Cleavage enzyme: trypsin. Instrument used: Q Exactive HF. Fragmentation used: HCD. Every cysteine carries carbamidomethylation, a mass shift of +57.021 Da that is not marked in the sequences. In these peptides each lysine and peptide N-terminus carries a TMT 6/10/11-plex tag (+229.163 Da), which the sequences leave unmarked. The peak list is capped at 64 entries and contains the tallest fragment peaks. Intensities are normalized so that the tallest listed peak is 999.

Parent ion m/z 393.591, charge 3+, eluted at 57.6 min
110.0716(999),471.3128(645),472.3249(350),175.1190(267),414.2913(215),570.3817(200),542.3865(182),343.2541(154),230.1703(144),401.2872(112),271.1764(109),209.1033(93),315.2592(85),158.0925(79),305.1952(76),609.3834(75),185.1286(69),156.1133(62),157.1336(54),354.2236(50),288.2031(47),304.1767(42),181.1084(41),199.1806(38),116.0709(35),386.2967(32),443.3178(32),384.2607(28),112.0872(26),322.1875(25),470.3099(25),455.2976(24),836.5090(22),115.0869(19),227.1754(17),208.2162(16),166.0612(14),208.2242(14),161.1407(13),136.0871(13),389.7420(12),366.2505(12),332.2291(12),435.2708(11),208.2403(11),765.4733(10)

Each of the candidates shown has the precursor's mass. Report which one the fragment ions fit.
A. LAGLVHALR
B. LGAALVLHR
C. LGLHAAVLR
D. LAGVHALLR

D

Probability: 0.99
Annotation: 110.07 is immonium H | 471.31 is b3 | 472.32 is y4 | 175.12 is y1 | 414.29 is b2 | 570.38 is b4 | 542.39 is a4 | 343.25 is b1 | 230.17 is intact tag | 401.29 is y3 | 271.18 is y2-NH3 | 209.10 is int. HA | 315.26 is a1 | 158.09 is y1-NH3 | 305.20 is y5^2+ | 609.38 is y5 | 185.13 is int. AL | 157.13 is int. AL-CO | 354.22 is b5^2+ | 288.20 is y2 | 181.11 is int. HA-CO | 199.18 is int. LL-CO | 386.30 is a2 | 443.32 is a3 | 384.26 is y3-NH3 | 112.09 is immonium R-NH3 | 322.19 is int. HAL | 455.30 is y4-NH3 | 836.51 is y8 | 227.18 is int. LL | 389.74 is b6^2+ | 435.27 is int. HALL | 765.47 is y7